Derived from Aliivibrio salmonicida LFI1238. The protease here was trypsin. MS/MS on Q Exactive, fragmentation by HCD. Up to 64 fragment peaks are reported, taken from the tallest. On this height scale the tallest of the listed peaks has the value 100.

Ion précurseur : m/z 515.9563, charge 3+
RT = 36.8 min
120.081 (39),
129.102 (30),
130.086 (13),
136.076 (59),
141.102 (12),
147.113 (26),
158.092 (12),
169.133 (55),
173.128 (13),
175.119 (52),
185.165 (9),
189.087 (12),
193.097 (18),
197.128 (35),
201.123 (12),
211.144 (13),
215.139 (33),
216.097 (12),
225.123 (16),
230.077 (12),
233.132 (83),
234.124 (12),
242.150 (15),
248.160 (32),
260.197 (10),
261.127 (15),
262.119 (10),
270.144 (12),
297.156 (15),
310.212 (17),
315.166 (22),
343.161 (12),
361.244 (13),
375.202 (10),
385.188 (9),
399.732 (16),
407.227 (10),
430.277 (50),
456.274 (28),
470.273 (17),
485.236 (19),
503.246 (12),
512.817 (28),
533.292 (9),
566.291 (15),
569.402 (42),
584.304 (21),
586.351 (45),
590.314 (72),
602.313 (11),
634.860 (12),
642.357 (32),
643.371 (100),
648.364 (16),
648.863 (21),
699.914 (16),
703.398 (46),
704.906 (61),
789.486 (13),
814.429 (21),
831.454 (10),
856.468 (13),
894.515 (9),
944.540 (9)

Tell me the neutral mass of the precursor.
1544.847 Da, i.e. (m/z − 1.00728) × 3.

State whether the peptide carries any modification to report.
Yes; oxidation on M1.

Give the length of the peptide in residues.
A total of 13 residues.

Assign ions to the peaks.
Imm-F = 120.08, y1-17 = 158.09, y1 = 175.12, b2-64 = 197.13, a2 = 233.13, b2 = 261.13, internal INF = 375.20, y7(2+) = 399.73, y4 = 430.28, y8(2+) = 456.27, y9(2+) = 512.82, y10(2+) = 586.35, y11-17(2+) = 634.86, y6 = 642.36, y11(2+) = 643.37, y12(2+) = 699.91, y8-17 = 894.52

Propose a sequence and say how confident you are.
M(+15.99)INFLLRPDIAAR
Estimated confidence: 99%
Other contenders: none
Probably co-isolated: TSVNTVIQIGGDITK, 3+, precursor 515.95. Ions: y1 = 147.11, b2 = 189.09, y2 = 248.16, y3 = 361.24, b5 = 503.25, y5 = 533.29, y6 = 590.31, b6 = 602.31, y7 = 703.40, y8 = 831.45, y9 = 944.54